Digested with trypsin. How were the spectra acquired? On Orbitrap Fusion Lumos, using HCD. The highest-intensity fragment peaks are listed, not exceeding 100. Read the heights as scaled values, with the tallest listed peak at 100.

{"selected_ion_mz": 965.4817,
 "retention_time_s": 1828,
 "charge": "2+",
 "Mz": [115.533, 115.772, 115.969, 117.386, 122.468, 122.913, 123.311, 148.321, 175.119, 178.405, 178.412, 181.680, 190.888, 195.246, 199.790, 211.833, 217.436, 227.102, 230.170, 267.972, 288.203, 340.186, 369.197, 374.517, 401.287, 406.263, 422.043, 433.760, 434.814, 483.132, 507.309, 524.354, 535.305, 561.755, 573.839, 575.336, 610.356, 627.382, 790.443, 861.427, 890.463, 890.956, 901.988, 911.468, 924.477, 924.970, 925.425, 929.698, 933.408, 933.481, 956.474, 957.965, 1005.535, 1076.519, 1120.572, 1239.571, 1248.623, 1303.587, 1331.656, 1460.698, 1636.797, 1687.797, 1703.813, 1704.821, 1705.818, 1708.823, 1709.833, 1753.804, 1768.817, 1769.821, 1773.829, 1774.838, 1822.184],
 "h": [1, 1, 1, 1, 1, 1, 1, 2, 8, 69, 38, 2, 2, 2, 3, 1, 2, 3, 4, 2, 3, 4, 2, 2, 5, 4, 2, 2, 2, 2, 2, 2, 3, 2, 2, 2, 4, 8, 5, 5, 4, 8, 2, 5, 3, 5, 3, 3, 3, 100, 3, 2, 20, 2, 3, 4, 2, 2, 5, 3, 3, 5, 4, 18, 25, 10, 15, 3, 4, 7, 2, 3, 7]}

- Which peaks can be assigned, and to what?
  y1 +R = 175.119 | y2 +L = 288.203 | y3 +I = 401.287 | y5 +PE = 627.382 | y6 +Y = 790.443 | y8 +NT = 1005.535 | y9 +D = 1120.572 | y10 +Q = 1248.623 | b1 +(+304.21)-T = 406.263 | b2 +E = 535.305 | b5 +M(+15.99)QD = 925.425 | b8 +NTY = 1303.587 | y5-NH3 = 610.356 | y11-CH4SO = 1331.656 | y12-CH4SO = 1460.698 | b5-CH4SO = 861.427 | b7-CH4SO = 1076.519 | a2 = 507.309 | precursor-CH4SO++ = 933.481 | precursor-H2O++ = 956.474

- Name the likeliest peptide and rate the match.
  {"(+304.21)-TEM(+15.99)QDNTYPEILR": "99%"}